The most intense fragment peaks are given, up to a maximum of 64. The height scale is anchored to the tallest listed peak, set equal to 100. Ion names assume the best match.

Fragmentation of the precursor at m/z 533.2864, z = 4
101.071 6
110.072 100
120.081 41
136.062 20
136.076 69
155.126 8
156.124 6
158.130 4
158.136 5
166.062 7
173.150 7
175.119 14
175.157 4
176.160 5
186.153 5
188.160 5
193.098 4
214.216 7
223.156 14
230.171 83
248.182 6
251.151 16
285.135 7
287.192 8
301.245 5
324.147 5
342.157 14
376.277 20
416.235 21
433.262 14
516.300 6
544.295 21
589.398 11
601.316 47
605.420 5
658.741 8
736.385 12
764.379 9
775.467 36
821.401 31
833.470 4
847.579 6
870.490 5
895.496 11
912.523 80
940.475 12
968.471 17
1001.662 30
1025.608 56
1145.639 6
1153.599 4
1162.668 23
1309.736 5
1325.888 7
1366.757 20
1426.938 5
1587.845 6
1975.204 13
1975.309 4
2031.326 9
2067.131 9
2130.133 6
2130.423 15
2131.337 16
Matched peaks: 175.12: y_1; 589.40: y_3; 775.47: y_5; 912.52: y_6; 1025.61: y_7; 1162.67: y_8; 1309.74: y_9; 1366.76: y_10; 287.19: b_1; 416.24: b_2; 544.30: b_3; 601.32: b_4; 764.38: b_5; 821.40: b_6; 968.47: b_7; 895.50: y_6-NH3; 1145.64: y_8-NH3; 516.30: a_3; 736.39: a_5; 940.48: a_7; 2130.13: precursor; 223.16: internal HL-CO; 251.15: internal HL; 285.14: internal FH; 342.16: internal GFH; 101.07: immonium Q; 110.07: immonium H; 120.08: immonium F; 136.08: immonium Y; 230.17: cleaved tag
Plausible peptides:
  [TMT6plex]-GEQGYGFHLHGEK[TMT6plex]GR	high
Mods: a TMT 6/10/11-plex tag on the N-terminus and a TMT 6/10/11-plex tag on K13; Calculated mass: 2129.1172 Da; Share of listed intensity explained: 74%; Cleavages seen: 12 of 14; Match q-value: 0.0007; Neutral mass: 2129.116 Da; Order not shown by the fragments: G11-E12, K13-G14

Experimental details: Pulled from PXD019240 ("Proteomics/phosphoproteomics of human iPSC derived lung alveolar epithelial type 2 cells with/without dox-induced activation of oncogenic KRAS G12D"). Organism of origin: Homo sapiens. Experimental condition: strain: iPSC line with NKX2-1 GFP and SFTPC tdTomato reporters; material: iPSC-derived alveolar epithelial type 2 cells; genotype: doxycycline-inducible KRAS G12D in AAVS1; extract: whole proteome; tmt mix: doxycycline vs vehicle. The peptides come from proteins digested with trypsin. Data were collected on Q Exactive HF-X. The software merged each recognised isotope cluster into one peak at charge 1.